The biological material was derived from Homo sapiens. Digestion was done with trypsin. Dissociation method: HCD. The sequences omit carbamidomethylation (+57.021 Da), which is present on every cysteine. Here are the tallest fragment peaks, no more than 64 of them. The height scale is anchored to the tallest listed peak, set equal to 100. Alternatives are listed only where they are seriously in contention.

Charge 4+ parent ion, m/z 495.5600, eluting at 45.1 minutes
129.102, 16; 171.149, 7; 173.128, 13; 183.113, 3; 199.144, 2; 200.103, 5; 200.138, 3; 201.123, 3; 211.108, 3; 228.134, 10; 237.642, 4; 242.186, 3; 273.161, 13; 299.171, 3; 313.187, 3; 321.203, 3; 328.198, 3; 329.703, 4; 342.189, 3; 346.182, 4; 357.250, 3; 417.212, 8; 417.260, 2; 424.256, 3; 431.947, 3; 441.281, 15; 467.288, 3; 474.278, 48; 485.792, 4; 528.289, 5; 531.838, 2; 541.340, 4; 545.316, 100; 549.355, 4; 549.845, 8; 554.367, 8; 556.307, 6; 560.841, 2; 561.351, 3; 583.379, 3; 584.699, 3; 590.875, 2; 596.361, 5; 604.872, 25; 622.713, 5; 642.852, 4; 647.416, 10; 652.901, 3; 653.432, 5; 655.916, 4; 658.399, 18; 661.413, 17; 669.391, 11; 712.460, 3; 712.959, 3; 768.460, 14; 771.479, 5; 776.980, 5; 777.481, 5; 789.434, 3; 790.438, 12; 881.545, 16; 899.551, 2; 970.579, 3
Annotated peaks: 417.26 (y4) | 474.28 (y5 +G) | 237.64 (y5++) | 545.32 (y6 +A) | 273.16 (y6++) | 658.40 (y7 +L) | 329.70 (y7++) | 771.48 (y8 +I) | 970.58 (y10 +AQ) | 485.79 (y10++) | 549.85 (y11++ +K) | 655.92 (y13++ +VL) | 712.46 (y14++ +I) | 776.98 (y15++ +E) | 584.70 (y17+++ +AK) | 622.71 (y18+++ +N) | 467.29 (y18++++) | 228.13 (b2 +LN) | 299.17 (b3 +A) | 556.31 (b5 +KE) | 669.39 (b6 +I) | 768.46 (b7 +V) | 881.55 (b8 +L) | 604.87 (b11++ +KAQ) | 661.41 (b12++ +I) | 129.10 (y1-H2O) | 528.29 (y6-NH3) | 211.11 (b2-NH3) | 531.84 (b10-H2O++) | 596.36 (b11-NH3++) | 652.90 (b12-NH3++) | 200.14 (a2) | 200.10 (int. AQ) | 242.19 (int. LK) | 313.19 (int. AQI) | 328.20 (int. KAQ) | 342.19 (int. AGGR) | 441.28 (int. LKAQ) | 712.96 (y14++ iso1) | 777.48 (y15++ iso1)
Call: LNAKEIVLKAQILAGGRGK
Chance of being right: 99%
PTMs: none; Chemical formula: C88H159N27O24; Precursor mass error: +2.9 ppm; Cleavages seen: 14 of 18; Organism: Homo sapiens; Neutral mass: 1978.211 Da; Residues whose order the peaks leave open: A10-Q11, G16-K19